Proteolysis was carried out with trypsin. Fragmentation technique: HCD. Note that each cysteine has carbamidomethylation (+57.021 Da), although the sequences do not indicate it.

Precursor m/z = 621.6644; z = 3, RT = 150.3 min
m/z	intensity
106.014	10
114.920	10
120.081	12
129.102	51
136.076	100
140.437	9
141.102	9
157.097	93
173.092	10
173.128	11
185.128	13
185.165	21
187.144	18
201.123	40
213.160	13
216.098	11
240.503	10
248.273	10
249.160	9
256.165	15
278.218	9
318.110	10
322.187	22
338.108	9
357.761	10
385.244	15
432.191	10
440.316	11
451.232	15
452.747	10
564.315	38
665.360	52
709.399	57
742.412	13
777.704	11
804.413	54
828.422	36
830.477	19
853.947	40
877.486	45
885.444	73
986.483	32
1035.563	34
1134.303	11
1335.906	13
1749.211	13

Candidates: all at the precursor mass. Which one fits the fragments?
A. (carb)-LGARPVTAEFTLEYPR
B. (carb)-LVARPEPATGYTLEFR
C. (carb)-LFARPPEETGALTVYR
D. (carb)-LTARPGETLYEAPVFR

Answer: B
Series b and y, matched ions: 2 for A, 14 for B, 2 for C and 3 for D.

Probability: 99%
Interpreted peaks:
ion	m/z
immonium F	120.08
a(1)	129.10
immonium Y	136.08
b(1)	157.10
internal AT	173.09
b(2)	256.17
y(2)	322.19
y(3)	451.23
y(4)	564.32
y(5)	665.36
b(6)	709.40
y(14)²⁺	804.41
y(6)	828.42
y(15)²⁺	853.95
b(8)	877.49
y(7)	885.44
y(8)	986.48
b(10)	1035.56